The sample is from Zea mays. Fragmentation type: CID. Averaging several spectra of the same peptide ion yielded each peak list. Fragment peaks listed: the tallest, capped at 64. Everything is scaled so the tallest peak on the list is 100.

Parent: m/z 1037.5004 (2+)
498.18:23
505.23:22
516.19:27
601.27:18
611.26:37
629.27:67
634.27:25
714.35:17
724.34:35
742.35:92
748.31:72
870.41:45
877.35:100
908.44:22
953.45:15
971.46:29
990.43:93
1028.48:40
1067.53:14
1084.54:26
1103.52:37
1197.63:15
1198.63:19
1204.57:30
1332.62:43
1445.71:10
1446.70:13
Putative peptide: EEAGELIQTLLENEDQSR
Estimated confidence: confident, 99%
Other candidates: -
Mods: none | Chemical formula: C85H140N24O36 | Matched intensity: 99% | Bonds covered: 11 of 17
Assigned peaks: b5-H2O (498.18), y4 (505.23), b5 (516.19), a6 (601.27), b6-H2O (611.26), b6 (629.27), y5 (634.27), y12-H2O++ (714.35), b7-H2O (724.34), b7 (742.35), y6 (748.31), b8 (870.41), y7 (877.35), y16++ (908.44), b9-H2O (953.45), b9 (971.46), y8 (990.43), precursor-H2O++ (1028.48), b10 (1084.54), y9 (1103.52), b11 (1197.63), b11 isotope (1198.63), y10 (1204.57), y11 (1332.62), y12 (1445.71), y12 isotope (1446.70)